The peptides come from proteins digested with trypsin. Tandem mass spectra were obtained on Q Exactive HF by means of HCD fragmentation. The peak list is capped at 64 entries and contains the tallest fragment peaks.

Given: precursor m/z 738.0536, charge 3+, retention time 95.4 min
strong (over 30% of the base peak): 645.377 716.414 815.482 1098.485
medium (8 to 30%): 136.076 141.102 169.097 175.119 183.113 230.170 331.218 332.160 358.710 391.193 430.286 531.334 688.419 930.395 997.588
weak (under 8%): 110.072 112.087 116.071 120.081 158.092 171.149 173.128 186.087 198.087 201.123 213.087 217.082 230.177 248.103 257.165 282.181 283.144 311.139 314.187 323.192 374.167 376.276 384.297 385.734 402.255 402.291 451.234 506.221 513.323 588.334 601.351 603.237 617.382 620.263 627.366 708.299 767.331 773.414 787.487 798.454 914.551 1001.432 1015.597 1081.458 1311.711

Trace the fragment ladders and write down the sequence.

The precursor at m/z 738.0536, charge 3+, has a neutral mass of 2211.139 Da.

y series from the C-terminal end, starting value H2O + H+ (19.018):
y1 175.119: +156.101 = R
y3 391.193: +216.074 = perhaps D + T, or E + S (order unknown)
y4 506.221: +115.028 = D
y5 620.263: +114.042 = N
y6 767.331: +147.068 = F
y7 930.395: +163.064 = Y
y8 1001.432: +71.037 = A
y9 1098.485: +97.053 = P
Between the last y ion and the whole peptide (MH+): 1113.66 = a gap of unknown composition

b ions read from the N-terminal end; the starting point is a proton (1.007):
b1 331.218: +330.211 = T with the terminal +229.16
b2 430.286: +99.068 = V
b3 531.334: +101.048 = T
b4 645.377: +114.043 = N
b5 716.414: +71.037 = A
b6 815.482: +99.068 = V
b7 914.551: +99.069 = V
b8 1015.597: +101.046 = T

Given the precursor mass, the b ion at 1015.597 and the y ion at 1098.485 break bonds that are 99.07 apart: V

So far the sequence reads (tmt)-TVTNAVVTVPAYFND<216.074>R, with masses in place of the unread parts.

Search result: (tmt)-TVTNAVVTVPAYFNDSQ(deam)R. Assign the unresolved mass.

Gap 216.074 -> SQ(deam) (216.075)
Whole peptide: calculated 2211.137 Da, measured 2211.139.

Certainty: 0.98
Fragment assignments:
- Imm-R-NH3, 112.087
- Imm-F, 120.081
- Imm-Y, 136.076
- internal-PA-CO, 141.102
- y1-NH3, 158.092
- internal-PA, 169.097
- internal-VT-CO, 173.128
- y1, 175.119
- internal-VT-H2O, 183.113
- internal-NA, 186.087
- internal-VT, 201.123
- internal-SQ(deam), 217.082
- tag ion, 230.170
- internal-YF-CO, 283.144
- internal-YF, 311.139
- b1, 331.218
- internal-PAY, 332.160
- y3-NH3, 374.167
- y3, 391.193
- a2, 402.291
- b2, 430.286
- y4, 506.221
- b3-H2O, 513.323
- b3, 531.334
- y5-NH3, 603.237
- a4, 617.382
- y5, 620.263
- b4-H2O, 627.366
- b4, 645.377
- a5, 688.419
- internal-PAYFND, 708.299
- b5, 716.414
- y6, 767.331
- a6, 787.487
- b6-NH3, 798.454
- b6, 815.482
- b7, 914.551
- y7, 930.395
- b8-H2O, 997.588
- y8, 1001.432
- b8, 1015.597
- y9-NH3, 1081.458
- y9, 1098.485